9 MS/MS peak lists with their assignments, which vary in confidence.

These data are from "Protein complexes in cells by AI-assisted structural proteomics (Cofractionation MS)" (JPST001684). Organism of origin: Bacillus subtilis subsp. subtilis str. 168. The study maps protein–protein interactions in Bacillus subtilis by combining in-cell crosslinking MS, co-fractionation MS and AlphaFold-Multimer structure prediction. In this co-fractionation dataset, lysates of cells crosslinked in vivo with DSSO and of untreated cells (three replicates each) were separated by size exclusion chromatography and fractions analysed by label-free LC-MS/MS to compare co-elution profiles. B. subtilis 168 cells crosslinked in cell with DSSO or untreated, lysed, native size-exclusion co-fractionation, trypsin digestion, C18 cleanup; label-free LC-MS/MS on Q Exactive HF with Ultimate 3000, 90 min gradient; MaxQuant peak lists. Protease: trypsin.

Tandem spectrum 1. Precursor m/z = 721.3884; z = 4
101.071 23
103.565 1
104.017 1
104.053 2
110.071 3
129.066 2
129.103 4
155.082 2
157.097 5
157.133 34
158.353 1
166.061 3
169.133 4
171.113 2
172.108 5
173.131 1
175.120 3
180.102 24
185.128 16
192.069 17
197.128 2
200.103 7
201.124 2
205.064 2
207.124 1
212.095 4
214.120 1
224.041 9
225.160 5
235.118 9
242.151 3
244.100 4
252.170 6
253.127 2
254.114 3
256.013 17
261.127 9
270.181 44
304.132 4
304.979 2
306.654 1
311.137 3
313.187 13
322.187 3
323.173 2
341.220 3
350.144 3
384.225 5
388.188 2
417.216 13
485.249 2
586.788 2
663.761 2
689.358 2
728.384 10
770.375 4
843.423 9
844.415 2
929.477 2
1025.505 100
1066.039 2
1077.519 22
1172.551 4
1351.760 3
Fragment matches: 341.220 (y3); 171.113 (y3++); 728.384 (y6); 843.423 (y7); 1077.519 (y9); 929.477 (y16++); 185.128 (b2); 313.187 (b3); 384.225 (b4); 129.103 (y1-H2O); 157.133 (a2); 200.103 (internal AAG); 242.151 (internal AGL); 350.144 (internal PHN[+0.9840]); 101.071 (imm Q); 110.071 (imm H)
Match: ALQAAGLEVTAIRDVTPVPHN[+0.9840]GC[+71.0371]RPPK (0.90)
Protein: Small ribosomal subunit protein uS11 (rpsK, P04969) | Taxon: Bacillus subtilis

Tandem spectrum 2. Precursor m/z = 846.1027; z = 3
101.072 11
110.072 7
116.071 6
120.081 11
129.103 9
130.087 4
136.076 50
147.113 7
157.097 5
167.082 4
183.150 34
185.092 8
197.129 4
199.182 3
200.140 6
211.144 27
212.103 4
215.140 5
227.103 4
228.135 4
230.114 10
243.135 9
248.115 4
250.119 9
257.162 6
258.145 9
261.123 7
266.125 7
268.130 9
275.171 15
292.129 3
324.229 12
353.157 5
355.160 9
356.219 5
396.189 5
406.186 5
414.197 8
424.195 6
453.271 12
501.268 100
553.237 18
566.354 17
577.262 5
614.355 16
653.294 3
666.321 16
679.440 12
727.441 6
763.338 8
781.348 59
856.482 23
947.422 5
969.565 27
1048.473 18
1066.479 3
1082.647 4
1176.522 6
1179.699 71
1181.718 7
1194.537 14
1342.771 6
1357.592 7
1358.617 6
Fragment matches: none made
Match: no confident match

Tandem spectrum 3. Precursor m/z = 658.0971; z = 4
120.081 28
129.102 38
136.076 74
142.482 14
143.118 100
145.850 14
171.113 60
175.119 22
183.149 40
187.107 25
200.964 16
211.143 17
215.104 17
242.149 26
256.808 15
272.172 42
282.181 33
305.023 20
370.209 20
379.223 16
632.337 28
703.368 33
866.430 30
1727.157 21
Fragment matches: 175.119 (y1); 632.337 (y6); 703.368 (y7); 866.430 (y8); 171.113 (b2); 242.149 (b3); 370.209 (b5); 143.118 (a2); 183.149 (internal PL-CO); 187.107 (internal VD-CO); 211.143 (internal PL); 215.104 (internal VD); 282.181 (internal PLA); 136.076 (imm Y)
Match: AVAAGIVGVQVDGMDPLAVYAATAE[+14.0157]AR (0.35) / something else (0.65)

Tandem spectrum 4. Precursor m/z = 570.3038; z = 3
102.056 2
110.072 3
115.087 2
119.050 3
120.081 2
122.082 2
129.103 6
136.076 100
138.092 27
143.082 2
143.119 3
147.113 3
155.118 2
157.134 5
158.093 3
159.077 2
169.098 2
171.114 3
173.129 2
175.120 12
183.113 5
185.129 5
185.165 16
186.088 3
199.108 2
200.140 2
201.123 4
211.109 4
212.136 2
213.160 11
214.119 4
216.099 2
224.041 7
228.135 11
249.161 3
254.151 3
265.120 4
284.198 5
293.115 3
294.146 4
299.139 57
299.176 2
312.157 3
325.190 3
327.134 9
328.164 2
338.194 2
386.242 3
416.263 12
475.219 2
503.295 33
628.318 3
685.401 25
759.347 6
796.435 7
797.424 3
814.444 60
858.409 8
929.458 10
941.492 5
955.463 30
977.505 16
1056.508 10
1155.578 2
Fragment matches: 175.120 (y1); 628.318 (y6); 858.409 (y8); 955.463 (y9); 1056.508 (y10); 1155.578 (y11); 228.135 (b2); 299.176 (b3); 158.093 (y1-NH3); 211.109 (b2-NH3); 200.140 (a2); 102.056 (imm E); 110.072 (imm H)
Match: LNAAAIVTPTESGHTAR (0.99)
Mods: none | Theoretical neutral mass: 1707.8904 Da | Mass error: -0.5 ppm | Bonds covered: 8 of 16 | Protein: Pyruvate kinase (pyk, P80885) | Taxon: Bacillus subtilis | Termini: one end was not made by the enzyme | Residues the ladder does not order: L1-N2, A4-I6, T10-E11, S12-A16

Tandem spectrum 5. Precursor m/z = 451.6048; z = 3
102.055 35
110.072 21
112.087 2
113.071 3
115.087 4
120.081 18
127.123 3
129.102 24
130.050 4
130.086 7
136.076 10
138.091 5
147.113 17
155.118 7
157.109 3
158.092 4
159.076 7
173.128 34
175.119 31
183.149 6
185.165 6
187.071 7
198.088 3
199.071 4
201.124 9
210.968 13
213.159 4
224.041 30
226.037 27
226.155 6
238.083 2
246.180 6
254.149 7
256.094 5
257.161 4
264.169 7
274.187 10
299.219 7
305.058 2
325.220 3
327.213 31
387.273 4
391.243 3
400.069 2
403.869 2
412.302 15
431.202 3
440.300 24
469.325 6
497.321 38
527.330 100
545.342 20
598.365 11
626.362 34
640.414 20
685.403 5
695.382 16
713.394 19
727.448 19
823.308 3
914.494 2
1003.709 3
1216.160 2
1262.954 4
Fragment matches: 175.119 (y1); 274.187 (y2); 387.273 (y3); 527.330 (y5); 264.169 (y5++); 640.414 (y6); 727.448 (y7); 327.213 (b3); 440.300 (b4); 497.321 (b5); 626.362 (b6); 713.394 (b7); 157.109 (y1-H2O); 158.092 (y1-NH3); 257.161 (y2-NH3); 695.382 (b7-H2O); 299.219 (a3); 412.302 (a4); 469.325 (a5); 598.365 (a6); 685.403 (a7); 159.076 (internal GE-CO); 173.128 (internal SI-CO); 185.165 (internal VI-CO); 187.071 (internal GE); 201.124 (internal SI); 213.159 (internal VI); 254.149 (internal IGT[-18.0106]); 102.055 (imm E); 112.087 (imm R-NH3)
Match: RAVIGESIGT[-18.0106]IVR (0.85) / something else (0.15)
Mods: dehydration on T10 | Theoretical neutral mass: 1351.7936 Da | Mass error: -0.7 ppm | Bonds covered: 9 of 12 | Protein: Uridylate kinase (pyrH, O31749) | Taxon: Bacillus subtilis | Residues the ladder does not order: R1-V3, G9-T10

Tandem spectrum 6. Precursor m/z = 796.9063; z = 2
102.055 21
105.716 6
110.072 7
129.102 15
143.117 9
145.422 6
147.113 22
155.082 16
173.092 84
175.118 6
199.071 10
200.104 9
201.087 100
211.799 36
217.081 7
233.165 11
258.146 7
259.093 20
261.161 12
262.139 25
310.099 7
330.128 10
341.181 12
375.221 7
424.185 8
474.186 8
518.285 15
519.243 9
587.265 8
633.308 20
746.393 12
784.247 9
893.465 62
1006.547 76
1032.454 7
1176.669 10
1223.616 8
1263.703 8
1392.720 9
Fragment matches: 147.113 (y1); 262.139 (y2); 375.221 (y3); 518.285 (y4); 633.308 (y5); 746.393 (y6); 893.465 (y7); 1006.547 (y8); 1176.669 (y10); 1263.703 (y11); 1392.720 (y12); 201.087 (b2); 330.128 (b3); 474.186 (b5); 587.265 (b6); 129.102 (y1-H2O); 173.092 (a2); 199.071 (internal ES-H2O); 217.081 (internal ES); 233.165 (internal IF-CO); 258.146 (internal SGI); 259.093 (internal EE); 261.161 (internal IF); 519.243 (internal FIDE[+14.0157]); 102.055 (imm E)
Match: AEESGIIFIDE[+14.0157]IDK (0.85) / something else (0.15)
Mods: methylation on E11 | Theoretical neutral mass: 1591.7981 Da | Mass error: -0.0 ppm | Bonds covered: 12 of 13 | Protein: ATP-dependent protease ATPase subunit ClpY (clpY, P39778) | Taxon: Bacillus subtilis | Residues the ladder does not order: A1-E2

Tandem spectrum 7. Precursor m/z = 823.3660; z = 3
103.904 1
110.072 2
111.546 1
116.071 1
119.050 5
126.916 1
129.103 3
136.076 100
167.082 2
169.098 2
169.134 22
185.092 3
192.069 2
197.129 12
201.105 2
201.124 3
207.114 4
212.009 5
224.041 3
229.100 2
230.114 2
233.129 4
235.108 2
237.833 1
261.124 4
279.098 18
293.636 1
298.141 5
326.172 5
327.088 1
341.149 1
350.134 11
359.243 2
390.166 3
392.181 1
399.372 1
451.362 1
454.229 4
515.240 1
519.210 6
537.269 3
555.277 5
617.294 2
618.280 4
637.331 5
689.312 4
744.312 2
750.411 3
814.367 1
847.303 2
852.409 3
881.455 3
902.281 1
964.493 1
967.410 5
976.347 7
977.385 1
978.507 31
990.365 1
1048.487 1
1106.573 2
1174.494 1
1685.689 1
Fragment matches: 359.243 (y3); 637.331 (y5); 750.411 (y6); 881.455 (y7); 978.507 (y8); 1106.573 (y9); 847.303 (b7); 976.347 (b8); 167.082 (internal PS-H2O); 185.092 (internal PS); 201.105 (internal PM-CO); 229.100 (internal PM); 230.114 (internal TQ); 279.098 (internal YD); 350.134 (internal YDA); 392.181 (internal LYD); 110.072 (imm H); 136.076 (imm Y)
Match: YGHNEMDEPSTTQPMLYDAVR[+14.0157] (0.25) / YGHNEMDEPSTTQPMLYD[+14.0157]AVR (0.15) / something else (0.60)

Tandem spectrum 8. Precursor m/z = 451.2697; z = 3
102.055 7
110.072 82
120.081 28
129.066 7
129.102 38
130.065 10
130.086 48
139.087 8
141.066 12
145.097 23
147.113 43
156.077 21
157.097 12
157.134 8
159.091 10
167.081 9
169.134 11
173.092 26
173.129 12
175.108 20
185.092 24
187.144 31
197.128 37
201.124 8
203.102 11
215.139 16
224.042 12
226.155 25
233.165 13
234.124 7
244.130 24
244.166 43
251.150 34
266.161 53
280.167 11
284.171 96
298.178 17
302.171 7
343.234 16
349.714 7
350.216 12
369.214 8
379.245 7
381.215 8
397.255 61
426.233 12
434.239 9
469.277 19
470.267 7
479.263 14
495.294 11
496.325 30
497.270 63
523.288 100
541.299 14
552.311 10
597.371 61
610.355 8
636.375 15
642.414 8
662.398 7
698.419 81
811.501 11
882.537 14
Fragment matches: 147.113 (y1); 284.171 (y2); 397.255 (y3); 496.325 (y4); 597.371 (y5); 698.419 (y6); 349.714 (y6++); 811.501 (y7); 882.537 (y8); 185.092 (b2); 298.178 (b3); 470.267 (b5); 541.299 (b6); 129.102 (y1-H2O); 130.086 (y1-NH3); 266.161 (y2-H2O); 379.245 (y3-H2O); 167.081 (b2-H2O); 280.167 (b3-H2O); 381.215 (b4-H2O); 523.288 (b6-H2O); 636.375 (b7-H2O); 157.097 (a2); 145.097 (internal TA-CO); 169.134 (internal T[-18.0106]L-CO); 173.092 (internal TA); 173.129 (internal TV-CO); 175.108 (internal TT-CO); 187.144 (internal LT-CO); 197.128 (internal T[-18.0106]L); 201.124 (internal TV); 203.102 (internal TT); 215.139 (internal LT); 244.130 (internal TAA); 251.150 (internal LH); 302.171 (internal TTV); 350.216 (internal VLH); 369.214 (internal T[-18.0106]LTA); 110.072 (imm H)
Match: TT[-18.0106]LTAAITTVLHK (0.50) / T[-18.0106]TLTAAITTVLHK (0.30) / TTLT[-18.0106]AAITTVLHK (0.05)
Protein: Elongation factor Tu (tuf, P33166) | Taxon: Bacillus subtilis

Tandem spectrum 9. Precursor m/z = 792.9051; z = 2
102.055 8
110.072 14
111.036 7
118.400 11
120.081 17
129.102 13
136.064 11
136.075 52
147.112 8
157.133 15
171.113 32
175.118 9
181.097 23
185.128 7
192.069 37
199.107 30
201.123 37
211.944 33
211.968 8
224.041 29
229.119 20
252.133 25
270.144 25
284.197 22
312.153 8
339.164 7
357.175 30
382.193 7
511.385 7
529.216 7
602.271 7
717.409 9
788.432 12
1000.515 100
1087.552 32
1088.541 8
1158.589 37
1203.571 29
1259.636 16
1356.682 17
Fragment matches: 717.409 (y6); 788.432 (y7); 1000.515 (y9); 1087.552 (y10); 1158.589 (y11); 1259.636 (y12); 1356.682 (y13); 229.119 (b2); 201.123 (a2); 252.133 (internal PTA-H2O); 270.144 (internal PTA); 357.175 (internal PTAS); 102.055 (imm E)
Match: VEPTASPDAWVVSGR[+14.0157] (0.25) / VEPTASPD[+14.0157]AWVVSGR (0.15) / something else (0.60)